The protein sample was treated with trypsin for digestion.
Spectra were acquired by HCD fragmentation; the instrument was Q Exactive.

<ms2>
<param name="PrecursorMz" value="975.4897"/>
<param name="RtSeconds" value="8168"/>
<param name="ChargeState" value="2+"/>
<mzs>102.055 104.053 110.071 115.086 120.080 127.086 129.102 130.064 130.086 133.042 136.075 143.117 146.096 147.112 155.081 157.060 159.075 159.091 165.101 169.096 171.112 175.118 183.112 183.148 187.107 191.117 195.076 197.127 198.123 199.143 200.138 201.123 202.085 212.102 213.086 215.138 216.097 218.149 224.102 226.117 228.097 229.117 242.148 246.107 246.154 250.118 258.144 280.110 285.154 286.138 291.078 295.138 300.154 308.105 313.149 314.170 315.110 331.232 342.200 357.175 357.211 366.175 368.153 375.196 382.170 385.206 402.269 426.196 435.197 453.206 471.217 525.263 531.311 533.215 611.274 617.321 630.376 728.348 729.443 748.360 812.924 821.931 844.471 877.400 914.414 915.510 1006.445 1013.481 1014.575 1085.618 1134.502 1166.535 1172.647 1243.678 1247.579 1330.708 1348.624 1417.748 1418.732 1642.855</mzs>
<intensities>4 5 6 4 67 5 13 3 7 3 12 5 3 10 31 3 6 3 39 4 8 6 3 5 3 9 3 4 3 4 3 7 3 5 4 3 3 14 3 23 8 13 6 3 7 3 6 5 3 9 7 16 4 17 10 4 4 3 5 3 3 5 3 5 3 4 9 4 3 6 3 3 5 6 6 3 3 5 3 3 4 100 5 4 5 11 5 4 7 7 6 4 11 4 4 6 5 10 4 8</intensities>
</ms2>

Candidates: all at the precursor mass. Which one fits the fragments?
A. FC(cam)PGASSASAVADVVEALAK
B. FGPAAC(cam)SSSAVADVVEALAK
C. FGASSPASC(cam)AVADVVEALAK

Chosen: A (FC(cam)PGASSASAVADVVEALAK). Matched b and y ion counts: 19 for A, 12 for B and 11 for C.

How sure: 0.99
Annotated peaks: 147.112 is y1, 218.149 is y2, 331.232 is y3, 402.269 is y4, 531.311 is y5, 630.376 is y6, 729.443 is y7, 844.471 is y8, 915.510 is y9, 1014.575 is y10, 1085.618 is y11, 1172.647 is y12, 1243.678 is y13, 1330.708 is y14, 1417.748 is y15, 1642.855 is y18, 821.931 is y18 2+, 308.105 is b2, 533.215 is b5, 129.102 is y1-H2O, 130.086 is y1-NH3, 200.138 is y2-H2O, 201.123 is y2-NH3, 812.924 is y18-H2O 2+, 280.110 is a2, 127.086 is internal-PG-CO, 143.117 is internal-AV-CO, 155.081 is internal-PG, 159.075 is internal-AS, 171.112 is internal-AV, 199.143 is internal-VV, 216.097 is internal-GAS, 226.117 is internal-PGA, 228.097 is internal-ASS-H2O, 229.117 is internal-VE, 242.148 is internal-AVA, 246.107 is internal-ASS, 258.144 is internal-SAV, 286.138 is internal-VAD, 300.154 is internal-VEA, 313.149 is internal-PGAS, 314.170 is internal-DVV, 315.110 is internal-C(cam)PG, 357.175 is internal-AVAD, 385.206 is internal-VADV, 471.217 is internal-PGASSA, 102.055 is immonium E, 120.080 is immonium F, 133.042 is immonium C(cam)